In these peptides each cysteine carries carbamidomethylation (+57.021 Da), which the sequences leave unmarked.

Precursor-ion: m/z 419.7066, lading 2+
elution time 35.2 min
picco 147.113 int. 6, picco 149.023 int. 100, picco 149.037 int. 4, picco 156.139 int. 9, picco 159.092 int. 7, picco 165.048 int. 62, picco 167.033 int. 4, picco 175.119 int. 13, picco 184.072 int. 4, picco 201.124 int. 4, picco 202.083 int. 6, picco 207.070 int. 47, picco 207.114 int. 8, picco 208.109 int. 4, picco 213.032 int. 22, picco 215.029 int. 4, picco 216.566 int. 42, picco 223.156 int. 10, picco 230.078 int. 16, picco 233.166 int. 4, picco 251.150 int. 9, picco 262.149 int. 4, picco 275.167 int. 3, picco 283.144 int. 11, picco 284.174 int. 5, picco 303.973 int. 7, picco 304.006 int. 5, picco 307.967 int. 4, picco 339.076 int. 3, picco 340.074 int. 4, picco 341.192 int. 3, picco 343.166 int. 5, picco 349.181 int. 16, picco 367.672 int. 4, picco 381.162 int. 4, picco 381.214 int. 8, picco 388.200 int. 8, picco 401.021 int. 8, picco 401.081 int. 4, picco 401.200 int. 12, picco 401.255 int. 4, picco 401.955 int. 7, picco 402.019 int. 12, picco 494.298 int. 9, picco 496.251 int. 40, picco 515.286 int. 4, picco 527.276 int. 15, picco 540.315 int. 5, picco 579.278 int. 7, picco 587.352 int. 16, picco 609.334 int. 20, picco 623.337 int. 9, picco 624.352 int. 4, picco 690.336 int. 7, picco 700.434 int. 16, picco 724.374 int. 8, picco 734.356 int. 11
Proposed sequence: NDLFSSR (high, 99%)
Monoisotopic mass: 837.3981 Da
Precursor mass error: +0.7 ppm
Explained intensity: 18%
Neutral mass: 837.399 Da
Fragment matches: 175.12 is y1, 202.08 is a2, 230.08 is b2, 262.15 is y2, 343.17 is b3, 349.18 is y3, 496.25 is y4, 609.33 is y5, 724.37 is y6

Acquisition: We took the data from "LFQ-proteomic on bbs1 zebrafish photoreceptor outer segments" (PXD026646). organism=Danio rerio. Sample conditions: material: photoreceptor outer segments (retina); genotype: bbs1 knockout; time: adult, 5 months; extract: sucrose gradient enriched outer segments. The protein sample was treated with trypsin for digestion. MS2 spectra: HCD, acquired on Q Exactive HF.